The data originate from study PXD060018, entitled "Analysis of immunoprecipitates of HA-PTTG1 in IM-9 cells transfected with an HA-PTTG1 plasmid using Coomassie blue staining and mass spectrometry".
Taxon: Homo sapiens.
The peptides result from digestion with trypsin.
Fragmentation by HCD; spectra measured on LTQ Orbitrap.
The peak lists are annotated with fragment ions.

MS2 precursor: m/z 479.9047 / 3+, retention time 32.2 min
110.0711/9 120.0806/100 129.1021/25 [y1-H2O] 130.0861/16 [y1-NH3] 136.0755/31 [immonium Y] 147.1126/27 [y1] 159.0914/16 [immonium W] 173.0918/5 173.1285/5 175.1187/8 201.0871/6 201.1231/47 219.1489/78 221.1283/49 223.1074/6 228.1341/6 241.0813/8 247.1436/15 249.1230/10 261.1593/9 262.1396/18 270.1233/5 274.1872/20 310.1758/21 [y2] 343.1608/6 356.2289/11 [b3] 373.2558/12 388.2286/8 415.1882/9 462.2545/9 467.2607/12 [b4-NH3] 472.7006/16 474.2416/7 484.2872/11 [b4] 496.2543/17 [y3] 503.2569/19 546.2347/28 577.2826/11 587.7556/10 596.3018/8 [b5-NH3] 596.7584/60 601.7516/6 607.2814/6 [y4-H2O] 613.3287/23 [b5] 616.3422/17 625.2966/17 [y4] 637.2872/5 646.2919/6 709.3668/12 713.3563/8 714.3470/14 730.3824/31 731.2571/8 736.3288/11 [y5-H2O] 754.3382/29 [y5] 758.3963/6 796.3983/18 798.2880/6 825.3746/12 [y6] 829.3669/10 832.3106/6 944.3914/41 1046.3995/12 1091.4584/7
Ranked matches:
  KNLQEAEEWYK (0.99)
Modifications: none
Molecular formula: C65H96N16O21
Calculated mass: 1436.6936 Da
Error: -0.9 ppm
Bond coverage: 8 of 10
Residues the ladder does not order: K1-L3